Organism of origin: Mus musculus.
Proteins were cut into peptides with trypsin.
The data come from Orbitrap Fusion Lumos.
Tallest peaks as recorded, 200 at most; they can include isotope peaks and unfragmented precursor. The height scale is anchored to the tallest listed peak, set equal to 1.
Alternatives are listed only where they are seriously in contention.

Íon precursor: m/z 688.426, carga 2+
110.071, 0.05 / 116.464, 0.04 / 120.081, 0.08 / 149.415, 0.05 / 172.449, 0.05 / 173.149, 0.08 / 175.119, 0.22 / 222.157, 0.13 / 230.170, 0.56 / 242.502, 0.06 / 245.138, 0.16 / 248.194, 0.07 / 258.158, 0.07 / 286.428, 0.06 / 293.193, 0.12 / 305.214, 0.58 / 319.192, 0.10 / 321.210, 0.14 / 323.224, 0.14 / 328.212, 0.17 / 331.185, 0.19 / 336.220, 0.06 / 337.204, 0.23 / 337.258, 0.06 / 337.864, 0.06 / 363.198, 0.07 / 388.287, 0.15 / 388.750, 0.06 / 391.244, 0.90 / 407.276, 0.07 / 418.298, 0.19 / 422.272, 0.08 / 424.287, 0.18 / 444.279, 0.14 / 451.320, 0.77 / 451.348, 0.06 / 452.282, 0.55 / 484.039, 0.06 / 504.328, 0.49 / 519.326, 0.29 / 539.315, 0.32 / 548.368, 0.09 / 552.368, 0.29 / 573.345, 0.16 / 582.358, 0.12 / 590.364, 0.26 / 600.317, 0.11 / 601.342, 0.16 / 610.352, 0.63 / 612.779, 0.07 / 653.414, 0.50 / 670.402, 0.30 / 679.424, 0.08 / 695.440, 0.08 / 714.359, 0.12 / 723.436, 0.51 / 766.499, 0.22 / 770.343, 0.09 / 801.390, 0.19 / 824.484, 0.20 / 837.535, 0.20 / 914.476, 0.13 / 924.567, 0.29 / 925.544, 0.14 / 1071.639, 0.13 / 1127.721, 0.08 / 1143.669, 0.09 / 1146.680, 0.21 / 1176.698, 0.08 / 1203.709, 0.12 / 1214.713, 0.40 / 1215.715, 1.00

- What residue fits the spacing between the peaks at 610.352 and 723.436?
  With a residue mass of 113.084, leucine or isoleucine (L/I) matches the gap of 113.084.

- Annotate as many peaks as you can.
  120.08 F immonium
305.21 tag ion
424.29 a1
451.32 y1
452.28 b1
539.32 b2
552.37 y2
582.36 a3
610.35 b3
653.41 y3
679.42 prec-H2O^2
695.44 a4
723.44 b4
766.50 y4
824.48 b5
837.54 y5
924.57 y6

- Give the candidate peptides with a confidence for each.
    [TMTpro]-FSALTTK[TMTpro], secure